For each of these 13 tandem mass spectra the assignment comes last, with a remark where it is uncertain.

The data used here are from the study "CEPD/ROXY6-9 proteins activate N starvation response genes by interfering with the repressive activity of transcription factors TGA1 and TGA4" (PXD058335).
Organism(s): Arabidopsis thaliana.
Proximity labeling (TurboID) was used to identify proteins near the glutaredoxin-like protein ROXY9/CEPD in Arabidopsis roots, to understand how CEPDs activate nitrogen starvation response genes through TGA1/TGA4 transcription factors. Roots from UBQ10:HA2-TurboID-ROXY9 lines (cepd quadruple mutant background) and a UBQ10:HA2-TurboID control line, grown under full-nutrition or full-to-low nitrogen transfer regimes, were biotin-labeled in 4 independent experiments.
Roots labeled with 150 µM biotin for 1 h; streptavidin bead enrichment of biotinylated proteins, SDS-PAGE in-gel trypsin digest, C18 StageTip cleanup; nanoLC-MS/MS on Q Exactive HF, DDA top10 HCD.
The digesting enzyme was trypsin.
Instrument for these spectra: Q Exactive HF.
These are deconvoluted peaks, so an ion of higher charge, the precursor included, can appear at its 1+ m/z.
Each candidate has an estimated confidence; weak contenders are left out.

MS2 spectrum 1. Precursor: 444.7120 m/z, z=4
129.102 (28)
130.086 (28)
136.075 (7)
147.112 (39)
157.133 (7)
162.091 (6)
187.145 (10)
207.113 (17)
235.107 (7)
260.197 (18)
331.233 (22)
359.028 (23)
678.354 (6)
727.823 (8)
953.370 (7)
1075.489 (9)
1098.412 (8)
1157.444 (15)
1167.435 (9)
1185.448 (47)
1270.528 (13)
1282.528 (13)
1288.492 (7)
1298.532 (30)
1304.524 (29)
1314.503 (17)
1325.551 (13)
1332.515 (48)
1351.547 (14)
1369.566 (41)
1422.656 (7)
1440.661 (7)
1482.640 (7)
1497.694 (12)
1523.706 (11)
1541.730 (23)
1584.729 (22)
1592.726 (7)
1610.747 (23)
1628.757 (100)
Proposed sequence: FSTLNHTNYSELALK, carrying a calcium ion in place of two protons (+37.947 Da) at an undetermined site (confidence 90%)
Fragment annotation: y1-H2O = 129.102, y1-NH3 = 130.086, immonium Y = 136.075, y1 = 147.112, a2 = 207.113, b2 = 235.107, y2 = 260.197, y3 = 331.233, a11 = 1304.524, b11-H2O = 1314.503, b11 = 1332.515, y12-H2O = 1422.656, y13-H2O = 1523.706, y13 = 1541.730, y14-H2O = 1610.747, y14 = 1628.757

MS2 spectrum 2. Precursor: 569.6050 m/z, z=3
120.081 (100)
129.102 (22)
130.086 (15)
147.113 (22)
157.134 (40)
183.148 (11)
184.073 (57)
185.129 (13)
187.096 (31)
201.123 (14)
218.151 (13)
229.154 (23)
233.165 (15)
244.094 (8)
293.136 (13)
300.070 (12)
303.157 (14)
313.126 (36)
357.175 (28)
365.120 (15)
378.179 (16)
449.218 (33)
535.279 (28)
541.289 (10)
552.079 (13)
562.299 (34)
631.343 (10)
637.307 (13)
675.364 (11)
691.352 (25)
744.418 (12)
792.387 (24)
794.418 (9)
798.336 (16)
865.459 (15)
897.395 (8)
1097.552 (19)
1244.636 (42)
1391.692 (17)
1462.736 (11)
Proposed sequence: unassigned

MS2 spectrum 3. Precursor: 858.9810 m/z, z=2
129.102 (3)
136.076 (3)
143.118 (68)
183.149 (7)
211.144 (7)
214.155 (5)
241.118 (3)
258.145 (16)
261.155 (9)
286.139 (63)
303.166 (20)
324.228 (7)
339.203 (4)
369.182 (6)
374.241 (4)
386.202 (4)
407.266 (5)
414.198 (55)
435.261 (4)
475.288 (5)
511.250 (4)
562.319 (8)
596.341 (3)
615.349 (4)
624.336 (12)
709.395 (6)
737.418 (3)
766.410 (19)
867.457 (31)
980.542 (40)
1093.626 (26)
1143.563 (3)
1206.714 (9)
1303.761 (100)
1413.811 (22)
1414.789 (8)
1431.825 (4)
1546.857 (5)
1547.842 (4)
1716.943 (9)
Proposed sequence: (+57.02)-LDQPIILTGFSTLNK (confidence 85%)
Precursor error: +1.0 ppm; Residues whose order the peaks leave open: N14-K15
Fragment annotation: y1-H2O = 129.102, a1 = 143.118, int(PI-CO) = 183.149, int(PI) = 211.144, a2 = 258.145, y2 = 261.155, b2 = 286.139, int(PII) = 324.228, int(QPI) = 339.203, y3 = 374.241, a3 = 386.202, b3 = 414.198, y4 = 475.288, b4 = 511.250, y5 = 562.319, a5 = 596.341, b5 = 624.336, y6 = 709.395, b6 = 737.418, y7 = 766.410, y8 = 867.457, y9 = 980.542, y10 = 1093.626, y11 = 1206.714, y12 = 1303.761, y13-H2O = 1413.811, y13-NH3 = 1414.789, y13 = 1431.825, y14 = 1546.857, prec = 1716.943

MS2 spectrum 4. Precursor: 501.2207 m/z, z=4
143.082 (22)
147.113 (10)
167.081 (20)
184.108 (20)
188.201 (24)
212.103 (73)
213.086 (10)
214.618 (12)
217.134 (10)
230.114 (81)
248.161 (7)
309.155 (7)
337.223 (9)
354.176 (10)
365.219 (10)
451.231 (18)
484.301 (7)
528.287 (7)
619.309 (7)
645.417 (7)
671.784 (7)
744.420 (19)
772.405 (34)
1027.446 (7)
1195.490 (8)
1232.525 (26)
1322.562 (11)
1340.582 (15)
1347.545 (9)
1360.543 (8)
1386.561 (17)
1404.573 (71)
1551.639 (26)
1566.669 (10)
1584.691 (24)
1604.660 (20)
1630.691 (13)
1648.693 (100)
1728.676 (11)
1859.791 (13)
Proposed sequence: AAPNPFGDAFQGPEMWTK + a potassium ion in place of a proton (+37.956 Da) (site open) (confidence 40%)
Fragment annotation: b2 = 143.082, y1 = 147.113, int(PN-CO) = 184.108, int(PN) = 212.103, y2 = 248.161, int(PNP) = 309.155, b4 = 354.176, b5 = 451.231, y10 = 1232.525, y11 = 1347.545, y12-H2O = 1386.561, y12 = 1404.573, y13 = 1551.639, y14-H2O = 1630.691, y14 = 1648.693, y16 = 1859.791

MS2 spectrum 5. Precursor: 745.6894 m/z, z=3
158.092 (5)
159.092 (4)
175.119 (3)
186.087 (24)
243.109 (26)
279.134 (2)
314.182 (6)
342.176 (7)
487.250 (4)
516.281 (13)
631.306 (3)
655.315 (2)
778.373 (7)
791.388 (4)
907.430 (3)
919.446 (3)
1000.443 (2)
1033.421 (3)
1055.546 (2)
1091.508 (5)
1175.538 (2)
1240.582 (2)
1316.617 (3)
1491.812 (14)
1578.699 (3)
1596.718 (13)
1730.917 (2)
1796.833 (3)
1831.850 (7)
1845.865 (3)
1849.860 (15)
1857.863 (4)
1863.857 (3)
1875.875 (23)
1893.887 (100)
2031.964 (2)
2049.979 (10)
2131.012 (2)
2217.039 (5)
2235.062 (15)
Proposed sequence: NAGVPTVPGSDGLLQSTEEAVR, carrying a calcium ion in place of two protons (+37.947 Da) at an undetermined site (confidence 40%)
Fragment annotation: a2 = 158.092, y1 = 175.119, b2 = 186.087, b3 = 243.109, a4 = 314.182, b4 = 342.176, y7 = 791.388, y8 = 919.446, b11 = 1033.421, b14 = 1316.617, y15-H2O = 1578.699, y15 = 1596.718, y17 = 1796.833, y18-H2O = 1875.875, y18 = 1893.887, y20-H2O = 2031.964, y20 = 2049.979, prec = 2235.062

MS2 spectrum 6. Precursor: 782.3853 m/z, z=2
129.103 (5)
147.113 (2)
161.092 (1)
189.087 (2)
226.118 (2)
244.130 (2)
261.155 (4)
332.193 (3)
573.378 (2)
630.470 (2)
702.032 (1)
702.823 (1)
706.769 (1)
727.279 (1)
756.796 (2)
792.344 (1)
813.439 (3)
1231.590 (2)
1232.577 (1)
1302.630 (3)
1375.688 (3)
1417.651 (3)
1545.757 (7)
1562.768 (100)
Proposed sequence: TSSSSADRPQ(+0.98)TLANK (confidence 70%) / TSSSSADRPQTLANK at M+1 (confidence 10%)
A deamidated peptide is hard to tell from a heavier isotope of the unmodified one.
Fragment annotation for the leading candidate: y1-H2O = 129.103, y1 = 147.113, a2 = 161.092, b2 = 189.087, y2-NH3 = 244.130, y2 = 261.155, y3 = 332.193, b8 = 792.344, b12 = 1232.577, y13 = 1375.688, b14 = 1417.651

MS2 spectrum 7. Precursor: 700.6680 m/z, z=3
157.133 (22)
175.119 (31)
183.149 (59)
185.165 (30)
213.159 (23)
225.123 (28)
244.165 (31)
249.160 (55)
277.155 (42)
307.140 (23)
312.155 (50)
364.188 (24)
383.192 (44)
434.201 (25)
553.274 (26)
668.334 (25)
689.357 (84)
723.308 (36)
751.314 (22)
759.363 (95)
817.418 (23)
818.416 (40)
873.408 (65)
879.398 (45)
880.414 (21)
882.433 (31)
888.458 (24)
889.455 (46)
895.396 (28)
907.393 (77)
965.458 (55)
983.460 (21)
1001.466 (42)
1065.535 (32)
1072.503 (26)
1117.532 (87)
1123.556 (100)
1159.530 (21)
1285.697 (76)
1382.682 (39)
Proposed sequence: unidentified

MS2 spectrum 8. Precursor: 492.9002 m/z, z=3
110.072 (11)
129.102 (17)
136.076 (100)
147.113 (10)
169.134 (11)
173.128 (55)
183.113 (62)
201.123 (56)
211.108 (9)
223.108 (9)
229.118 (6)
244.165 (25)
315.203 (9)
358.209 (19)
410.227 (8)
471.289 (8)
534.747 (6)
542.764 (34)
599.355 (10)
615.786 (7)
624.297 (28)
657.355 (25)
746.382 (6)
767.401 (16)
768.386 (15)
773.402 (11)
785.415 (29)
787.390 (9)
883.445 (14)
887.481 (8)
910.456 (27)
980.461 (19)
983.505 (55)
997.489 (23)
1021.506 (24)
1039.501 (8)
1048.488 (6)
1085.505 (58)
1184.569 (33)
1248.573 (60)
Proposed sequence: EVYSS(+27.99)HM(+15.99)QLGGPK (confidence 55%) / EVYS(+27.99)SHM(+15.99)QLGGPK (confidence 35%)
Localization is not certain.
Fragment annotation for the leading candidate: immonium H = 110.072, y1-H2O = 129.102, immonium Y = 136.076, y1 = 147.113, a2 = 201.123, b2-H2O = 211.108, b2 = 229.118, y2 = 244.165, y4 = 358.209, y5 = 471.289, y10-NH3++ = 534.747, y6 = 599.355, y11-H2O++ = 615.786, y7 = 746.382, y8 = 883.445, y9-H2O = 980.461, y10-CH4SO = 1021.506, y10 = 1085.505, y11-CH4SO = 1184.569, y11 = 1248.573

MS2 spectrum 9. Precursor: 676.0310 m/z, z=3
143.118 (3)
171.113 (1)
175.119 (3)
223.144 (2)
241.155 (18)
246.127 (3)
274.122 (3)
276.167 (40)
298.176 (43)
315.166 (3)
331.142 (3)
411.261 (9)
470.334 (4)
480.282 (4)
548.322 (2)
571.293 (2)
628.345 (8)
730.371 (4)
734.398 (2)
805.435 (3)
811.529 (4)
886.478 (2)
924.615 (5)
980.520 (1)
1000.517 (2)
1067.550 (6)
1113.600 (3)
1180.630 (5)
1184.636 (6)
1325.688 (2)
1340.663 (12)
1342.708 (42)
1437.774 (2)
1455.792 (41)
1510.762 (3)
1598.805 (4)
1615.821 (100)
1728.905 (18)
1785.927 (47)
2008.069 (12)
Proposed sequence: (+27.99)-VLGLC(+57.02)LSAALNRPLEDTR (confidence 85%)
Precursor error: +1.7 ppm; Residues whose order the peaks leave open: V1-L2, P13-D16
Fragment annotation: int(LG-CO) = 143.118, int(LG) = 171.113, y1 = 175.119, b2-H2O = 223.144, b2 = 241.155, int(LC(+57.02)-CO) = 246.127, int(LC(+57.02)) = 274.122, y2 = 276.167, b3 = 298.176, int(GLC(+57.02)) = 331.142, b4 = 411.261, b5 = 571.293, y11++ = 628.345, y6 = 730.371, y7 = 886.478, y8 = 1000.517, y9 = 1113.600, y10 = 1184.636, y12-NH3 = 1325.688, y12 = 1342.708, y13-H2O = 1437.774, y13 = 1455.792, y14-NH3 = 1598.805, y14 = 1615.821, y15 = 1728.905, y16 = 1785.927

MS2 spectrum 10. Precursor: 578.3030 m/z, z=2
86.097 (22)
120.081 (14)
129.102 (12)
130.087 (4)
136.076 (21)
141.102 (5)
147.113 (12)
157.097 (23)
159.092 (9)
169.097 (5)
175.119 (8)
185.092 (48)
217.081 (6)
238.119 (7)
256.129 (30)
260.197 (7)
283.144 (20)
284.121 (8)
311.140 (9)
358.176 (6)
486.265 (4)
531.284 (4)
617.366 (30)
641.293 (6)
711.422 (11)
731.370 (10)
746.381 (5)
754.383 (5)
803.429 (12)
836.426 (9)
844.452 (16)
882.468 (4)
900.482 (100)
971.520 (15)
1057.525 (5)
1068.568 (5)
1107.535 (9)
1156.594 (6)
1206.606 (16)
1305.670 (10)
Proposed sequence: SPAPGEPP(+15.99)FIK (confidence 35%) / SPAPGEP(+15.99)PFIK (confidence 35%)
Localization is not certain.
Fragment annotation for the leading candidate: immonium L/I = 86.097, immonium F = 120.081, y1-H2O = 129.102, y1-NH3 = 130.087, int(PA-CO) = 141.102, y1 = 147.113, a2 = 157.097, int(PA) = 169.097, b2 = 185.092, b3-H2O = 238.119, b3 = 256.129, y2 = 260.197, int(PP(+15.99)F) = 358.176, y9++ = 486.265, y5 = 617.366, int(PGEPP(+15.99)F) = 641.293, y7 = 803.429, y8-H2O = 882.468, y8 = 900.482, y9 = 971.520, y10 = 1068.568

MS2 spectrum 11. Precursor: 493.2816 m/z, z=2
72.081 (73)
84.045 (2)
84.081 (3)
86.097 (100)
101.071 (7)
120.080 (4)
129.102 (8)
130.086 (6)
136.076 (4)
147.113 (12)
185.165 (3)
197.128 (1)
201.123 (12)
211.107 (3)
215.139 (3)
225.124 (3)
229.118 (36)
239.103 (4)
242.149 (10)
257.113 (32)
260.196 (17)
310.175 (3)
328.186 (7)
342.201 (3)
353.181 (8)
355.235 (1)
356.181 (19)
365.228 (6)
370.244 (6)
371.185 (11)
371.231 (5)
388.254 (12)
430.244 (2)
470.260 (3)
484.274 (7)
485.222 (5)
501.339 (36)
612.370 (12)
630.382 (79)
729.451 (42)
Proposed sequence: (+27.99)-DIVELQLK (confidence 85%)
Precursor error: -0.5 ppm; Residues whose order the peaks leave open: D1-I2
Fragment annotation: immonium V = 72.081, immonium E-H2O = 84.045, immonium K-NH3 = 84.081, immonium L/I = 86.097, immonium Q = 101.071, y1-H2O = 129.102, y1-NH3 = 130.086, y1 = 147.113, a2 = 229.118, b2-H2O = 239.103, int(LQ) = 242.149, b2 = 257.113, y2 = 260.196, a3 = 328.186, int(IVE) = 342.201, int(LQL) = 355.235, b3 = 356.181, y6++ = 365.228, y3-H2O = 370.244, y3-NH3 = 371.231, y3 = 388.254, int(VELQ) = 470.260, prec-H2O++ = 484.274, b4 = 485.222, y4 = 501.339, y5-H2O = 612.370, y5 = 630.382, y6 = 729.451

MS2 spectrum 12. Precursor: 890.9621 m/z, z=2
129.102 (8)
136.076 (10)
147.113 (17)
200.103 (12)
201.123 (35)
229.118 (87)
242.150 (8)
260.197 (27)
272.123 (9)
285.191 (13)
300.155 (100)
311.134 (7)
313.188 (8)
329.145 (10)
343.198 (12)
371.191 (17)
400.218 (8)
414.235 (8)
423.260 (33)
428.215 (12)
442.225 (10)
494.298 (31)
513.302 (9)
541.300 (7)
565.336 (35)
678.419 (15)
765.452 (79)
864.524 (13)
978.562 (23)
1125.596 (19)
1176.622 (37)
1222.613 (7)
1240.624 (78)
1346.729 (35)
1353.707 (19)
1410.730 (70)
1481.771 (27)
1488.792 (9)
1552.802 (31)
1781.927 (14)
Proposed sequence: VEAAGLS(+27.99)M(+15.99)NVSLAAYLK (confidence 90%)
Precursor error: +1.1 ppm; Residues whose order the peaks leave open: V1-E2
Fragment annotation: y1-H2O = 129.102, immonium Y = 136.076, y1 = 147.113, int(AAG) = 200.103, a2 = 201.123, b2 = 229.118, int(AGL) = 242.150, y2 = 260.197, int(EAA) = 272.123, b3 = 300.155, int(AAGL) = 313.188, int(EAAG) = 329.145, a4 = 343.198, b4 = 371.191, a5 = 400.218, int(NVSL) = 414.235, y3 = 423.260, b5 = 428.215, y4 = 494.298, a6 = 513.302, b6 = 541.300, y5 = 565.336, y6 = 678.419, y7 = 765.452, y8 = 864.524, y9 = 978.562, y10 = 1125.596, y11-CH4SO = 1176.622, y11-H2O = 1222.613, y11 = 1240.624, y13-CH4SO = 1346.729, y12 = 1353.707, y13 = 1410.730, y14 = 1481.771, y15 = 1552.802

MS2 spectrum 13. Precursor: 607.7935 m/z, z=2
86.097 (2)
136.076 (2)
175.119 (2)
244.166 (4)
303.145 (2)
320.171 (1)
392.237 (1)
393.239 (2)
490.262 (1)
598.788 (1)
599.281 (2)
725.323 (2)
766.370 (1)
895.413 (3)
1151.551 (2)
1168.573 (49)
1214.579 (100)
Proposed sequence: YREFESIS(+27.99)R (confidence 20%) / YREFES(+27.99)ISR (confidence 20%)
Localization is not certain.
Fragment annotation for the leading candidate: immonium L/I = 86.097, immonium Y = 136.076, y1 = 175.119, b2-NH3 = 303.145, b2 = 320.171, y4 = 490.262, prec-H2O++ = 598.788, prec-NH3++ = 599.281, b5 = 725.323, y6 = 766.370, y7 = 895.413, prec = 1214.579